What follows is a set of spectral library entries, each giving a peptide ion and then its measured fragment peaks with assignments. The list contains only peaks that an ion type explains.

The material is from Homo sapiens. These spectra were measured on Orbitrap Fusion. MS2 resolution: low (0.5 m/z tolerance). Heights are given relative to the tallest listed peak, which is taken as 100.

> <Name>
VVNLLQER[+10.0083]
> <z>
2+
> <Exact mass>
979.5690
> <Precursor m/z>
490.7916
167.10 / 6 y1-H2O
171.11 / 79 a2
185.11 / 28 y1
199.13 / 25 b2
313.16 / 15 b3
314.15 / 9 y2
424.10 / 10 y3-H2O
442.19 / 19 y3
443.25 / 4 y3 M+1
537.36 / 4 y4-H2O
555.30 / 40 y4
556.34 / 10 y4 M+1
668.38 / 23 y5
669.40 / 9 y5 M+1
764.43 / 5 y6-H2O
765.40 / 14 y6-NH3
766.43 / 5 y6-NH3 M+1
782.41 / 100 y6
783.40 / 42 y6 M+1
796.40 / 6 b7
864.41 / 4 y7-NH3
881.48 / 15 y7
882.47 / 9 y7 M+1
$$$$
Certainty: 99%